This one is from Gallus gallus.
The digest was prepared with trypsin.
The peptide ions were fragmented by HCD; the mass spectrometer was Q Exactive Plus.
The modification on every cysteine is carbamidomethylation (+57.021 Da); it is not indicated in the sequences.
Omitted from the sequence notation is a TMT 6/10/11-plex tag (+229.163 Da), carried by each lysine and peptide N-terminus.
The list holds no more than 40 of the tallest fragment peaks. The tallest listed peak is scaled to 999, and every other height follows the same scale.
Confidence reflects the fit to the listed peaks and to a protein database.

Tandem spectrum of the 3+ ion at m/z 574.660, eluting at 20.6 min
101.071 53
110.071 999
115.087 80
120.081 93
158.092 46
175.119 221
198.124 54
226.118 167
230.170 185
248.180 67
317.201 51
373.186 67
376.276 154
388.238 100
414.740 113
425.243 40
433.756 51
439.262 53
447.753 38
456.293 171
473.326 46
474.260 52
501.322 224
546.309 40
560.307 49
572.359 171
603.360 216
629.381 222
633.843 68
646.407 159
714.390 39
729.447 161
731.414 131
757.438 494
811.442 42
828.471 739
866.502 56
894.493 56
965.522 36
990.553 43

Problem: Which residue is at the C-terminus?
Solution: Arginine (R).

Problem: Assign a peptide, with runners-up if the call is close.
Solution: SALAGQHPQFPALR - almost certain, 99%

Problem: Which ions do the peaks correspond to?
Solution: 175.12 [y1], 456.29 [y4], 603.36 [y5], 731.41 [y6], 828.47 [y7], 414.74 [y7(2+)], 965.52 [y8], 317.20 [b1], 388.24 [b2], 501.32 [b3], 572.36 [b4], 629.38 [b5], 757.44 [b6], 894.49 [b7], 447.75 [b7(2+)], 560.31 [b9(2+)], 633.84 [b10(2+)], 158.09 [y1-NH3], 439.26 [y4-NH3], 714.39 [y6-NH3], 811.44 [y7-NH3], 473.33 [a3], 729.45 [a6], 866.50 [a7], 198.12 [internal PQ-CO], 226.12 [internal PQ], 373.19 [internal PQF], 101.07 [imm(Q)], 110.07 [imm(H)], 120.08 [imm(F)], 230.17 [tag ion]

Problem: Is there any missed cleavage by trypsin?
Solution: Missed cleavages: none.

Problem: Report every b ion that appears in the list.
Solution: b1, b2, b3, b4, b5, b6, b7, b9 and b10.